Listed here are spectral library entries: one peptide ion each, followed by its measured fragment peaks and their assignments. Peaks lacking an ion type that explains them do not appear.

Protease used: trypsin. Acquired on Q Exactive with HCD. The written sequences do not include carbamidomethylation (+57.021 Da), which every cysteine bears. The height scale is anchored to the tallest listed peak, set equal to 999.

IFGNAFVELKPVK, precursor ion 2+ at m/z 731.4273
mz 102.055 intens 52 = imm E
mz 120.081 intens 999 = imm F
mz 129.102 intens 590 = y1-H2O
mz 130.086 intens 167 = y1-NH3
mz 147.113 intens 294 = y1
mz 158.092 intens 73 = NA-CO internal
mz 169.133 intens 128 = PV-CO internal
mz 172.071 intens 97 = GN internal
mz 186.087 intens 74 = NA internal
mz 197.128 intens 113 = PV internal
mz 201.123 intens 70 = VE-CO internal
mz 205.097 intens 49 = FG internal
mz 219.112 intens 48 = AF internal
mz 219.149 intens 77 = FV-CO internal
mz 229.118 intens 93 = VE internal
mz 233.165 intens 692 = a2
mz 242.186 intens 98 = LK internal
mz 243.108 intens 138 = GNA internal
mz 247.144 intens 89 = FV internal
mz 261.159 intens 206 = b2
mz 318.181 intens 107 = b3
mz 319.140 intens 136 = FGN internal
mz 325.223 intens 54 = y3-H2O
mz 343.234 intens 438 = y3
mz 376.186 intens 110 = FVE internal
mz 390.177 intens 138 = FGNA internal
mz 471.329 intens 126 = y4
mz 584.412 intens 75 = y5
mz 601.350 intens 51 = y11^2
mz 674.886 intens 50 = y12^2
mz 713.455 intens 117 = y6
mz 812.523 intens 184 = y7
mz 959.591 intens 161 = y8
mz 1030.627 intens 71 = y9
mz 1201.694 intens 160 = y11
Confidence in the match: confident

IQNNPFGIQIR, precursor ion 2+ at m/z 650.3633
mz 101.071 intens 248 = imm Q
mz 120.081 intens 413 = imm F
mz 143.118 intens 157 = GI-CO internal
mz 158.092 intens 114 = y1-NH3
mz 171.113 intens 99 = GI internal
mz 175.119 intens 503 = y1
mz 201.098 intens 110 = NN-CO internal
mz 214.155 intens 82 = a2
mz 225.123 intens 361 = b2-NH3
mz 229.093 intens 145 = NN internal
mz 242.150 intens 796 = b2
mz 243.108 intens 187 = QN internal
mz 288.203 intens 133 = y2
mz 356.192 intens 128 = b3
mz 415.747 intens 221 = y7^2
mz 416.263 intens 254 = y3
mz 529.346 intens 104 = y4
mz 586.367 intens 431 = y5
mz 733.434 intens 187 = y6
mz 830.488 intens 999 = y7
mz 944.531 intens 208 = y8
mz 1058.573 intens 567 = y9
Confidence in the match: confident

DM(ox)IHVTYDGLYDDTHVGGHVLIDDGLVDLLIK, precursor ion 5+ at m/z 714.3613
mz 251.150 intens 180 = IH internal
mz 260.197 intens 484 = y2
mz 263.069 intens 363 = b2
mz 279.097 intens 315 = YD internal
mz 286.139 intens 178 = DGL internal
mz 328.186 intens 306 = LVD internal
mz 342.202 intens 404 = LID internal
mz 350.218 intens 150 = IHV internal
mz 351.178 intens 160 = HVGG internal
mz 373.280 intens 327 = y3
mz 401.166 intens 173 = IDDG internal
mz 441.270 intens 215 = VLID internal
mz 449.214 intens 174 = b4-CH4SO
mz 485.219 intens 176 = a4
mz 486.365 intens 592 = y4
mz 513.212 intens 645 = b4
mz 548.283 intens 162 = b5-CH4SO
mz 584.286 intens 251 = a5
mz 601.391 intens 825 = y5
mz 612.281 intens 503 = b5
mz 695.316 intens 299 = b6-H2O
mz 700.459 intens 999 = y6
mz 747.998 intens 140 = b20^3
mz 748.333 intens 234 = b20^3 isotope
mz 870.565 intens 328 = y8
mz 919.078 intens 147 = b25^3
mz 985.592 intens 302 = y9
mz 1003.428 intens 137 = b18^2
mz 1048.440 intens 659 = b9
mz 1071.962 intens 239 = b19^2
mz 1100.620 intens 593 = y10
mz 1213.705 intens 398 = y11
mz 1326.788 intens 213 = y12
Confidence in the match: confident

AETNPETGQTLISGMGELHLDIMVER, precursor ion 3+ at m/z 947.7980
mz 198.087 intens 191 = TN-H2O internal
mz 199.107 intens 321 = PE-CO internal
mz 199.180 intens 168 = LI-CO internal
mz 201.087 intens 999 = b2
mz 201.123 intens 142 = IS internal
mz 212.102 intens 158 = NP internal
mz 215.139 intens 220 = TL internal
mz 216.098 intens 427 = TN internal
mz 227.102 intens 623 = PE internal
mz 227.175 intens 113 = LI internal
mz 251.150 intens 132 = LH internal
mz 284.124 intens 337 = b3-H2O
mz 287.134 intens 276 = y2-NH3
mz 300.155 intens 97 = GEL internal
mz 302.134 intens 309 = b3
mz 304.162 intens 177 = y2
mz 310.139 intens 187 = PET-H2O internal
mz 328.150 intens 358 = PET internal
mz 388.183 intens 105 = a4
mz 398.167 intens 240 = b4-H2O
mz 403.229 intens 168 = y3
mz 416.177 intens 131 = b4
mz 506.764 intens 176 = y8^2
mz 513.231 intens 212 = b5
mz 534.270 intens 281 = y4
mz 647.354 intens 581 = y5
mz 656.339 intens 155 = y11^2
mz 750.368 intens 115 = y13^2
mz 762.380 intens 436 = y6
mz 793.886 intens 444 = y14^2
mz 850.428 intens 183 = y15^2
mz 850.932 intens 240 = y15^2 isotope
mz 875.465 intens 435 = y7
mz 906.969 intens 112 = y16^2
mz 907.470 intens 159 = y16^2 isotope
mz 957.493 intens 206 = y17^2
mz 1012.525 intens 372 = y8
mz 1050.032 intens 195 = y19^2
mz 1100.555 intens 205 = y20^2
mz 1125.608 intens 219 = y9
mz 1213.609 intens 308 = y22^2
mz 1311.673 intens 269 = y11
mz 1499.731 intens 174 = y13
mz 1500.738 intens 219 = y13 isotope
mz 1586.764 intens 479 = y14
mz 1699.850 intens 145 = y15
mz 1700.851 intens 172 = y15 isotope
Confidence in the match: confident